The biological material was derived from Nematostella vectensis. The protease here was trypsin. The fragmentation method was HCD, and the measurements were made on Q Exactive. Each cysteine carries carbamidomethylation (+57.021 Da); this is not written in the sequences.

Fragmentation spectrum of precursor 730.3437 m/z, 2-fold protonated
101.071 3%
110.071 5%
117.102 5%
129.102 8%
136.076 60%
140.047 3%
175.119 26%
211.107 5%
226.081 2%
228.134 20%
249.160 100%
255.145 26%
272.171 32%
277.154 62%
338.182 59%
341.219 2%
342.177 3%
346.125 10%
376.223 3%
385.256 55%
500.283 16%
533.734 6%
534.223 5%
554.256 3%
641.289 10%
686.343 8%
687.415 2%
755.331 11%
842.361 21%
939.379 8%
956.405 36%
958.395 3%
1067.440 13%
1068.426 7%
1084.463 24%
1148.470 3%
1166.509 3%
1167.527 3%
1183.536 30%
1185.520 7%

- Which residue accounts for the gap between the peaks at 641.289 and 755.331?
  The peaks are 114.042 apart, matching asparagine (N) with residue mass 114.043.

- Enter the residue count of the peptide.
  12 residues in total.

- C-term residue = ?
  Arginine (R).

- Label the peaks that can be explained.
  175.119 is y1 +R, 338.182 is y2 +Y, 554.256 is y4 +TD, 641.289 is y5 +S, 755.331 is y6 +N, 842.361 is y7 +S, 956.405 is y8 +N, 1084.463 is y9 +Q, 1183.536 is y10 +V, 277.154 is b2 +YI, 376.223 is b3 +V, 939.379 is y8-NH3, 1067.440 is y9-NH3, 533.734 is y9-H2O++, 534.223 is y9-NH3++, 1166.509 is y10-NH3, 249.160 is a2, 228.134 is int VQ, 341.219 is int IVQ, 342.177 is int VQN, 101.071 is imm. Q, 136.076 is imm. Y

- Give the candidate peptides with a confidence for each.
  1. YIVQNSNSTDYR 99%

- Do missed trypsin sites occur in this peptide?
  None.

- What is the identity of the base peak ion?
  Identity of m/z 249.160: a2 - the first 2 residues (YI), charge 1+, minus CO.